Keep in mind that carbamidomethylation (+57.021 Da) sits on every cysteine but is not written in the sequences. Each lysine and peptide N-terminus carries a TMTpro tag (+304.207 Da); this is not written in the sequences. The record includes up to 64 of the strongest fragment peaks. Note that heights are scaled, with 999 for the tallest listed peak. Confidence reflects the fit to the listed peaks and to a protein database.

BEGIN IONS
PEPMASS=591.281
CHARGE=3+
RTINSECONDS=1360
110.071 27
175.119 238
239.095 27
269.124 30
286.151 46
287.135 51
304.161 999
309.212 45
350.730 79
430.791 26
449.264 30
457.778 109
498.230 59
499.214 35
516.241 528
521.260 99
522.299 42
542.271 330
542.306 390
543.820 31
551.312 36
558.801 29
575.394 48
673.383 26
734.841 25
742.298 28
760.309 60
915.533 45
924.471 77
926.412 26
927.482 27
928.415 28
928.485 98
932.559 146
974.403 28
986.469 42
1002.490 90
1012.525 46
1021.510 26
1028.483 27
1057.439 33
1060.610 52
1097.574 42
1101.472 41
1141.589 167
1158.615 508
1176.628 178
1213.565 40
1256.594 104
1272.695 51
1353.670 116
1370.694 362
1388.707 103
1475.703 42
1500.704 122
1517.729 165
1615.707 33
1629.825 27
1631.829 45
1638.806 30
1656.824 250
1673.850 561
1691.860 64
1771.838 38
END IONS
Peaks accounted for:
175.119  y1
286.151  y2-18
287.135  y2-17
304.161  y2
309.212  b2^2
350.730  b3-98^2
457.778  b5-98^2
498.230  y4-18
499.214  y4-17
516.241  y4
522.299  b6-98^2
734.841  b9^2
742.298  y6-18
760.309  y6
974.403  y8
1012.525  b5
1057.439  y9-98
1158.615  b7-98
1256.594  b7
1370.694  b9-98
1771.838  precursor
First choice: RRT(ph)VDEDPDER
Estimated probability: 0.99
Calculated mass: 1770.8222 Da; Matched intensity: 47%; Cleavages seen: 6 of 10; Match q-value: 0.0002; Precursor neutral mass: 1770.821 Da; Residues whose order the peaks leave open: R1-R2, V4-D5, E6-D7, P8-D9

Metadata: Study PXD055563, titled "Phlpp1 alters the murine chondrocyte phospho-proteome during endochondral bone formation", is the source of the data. The sample under study is from Mus musculus. The sample: material: chondrocytes; extract: phosphopeptide enriched (Fe-NTA); fraction: 11. The proteins underwent trypsin digestion. These spectra were measured on Orbitrap Fusion Lumos.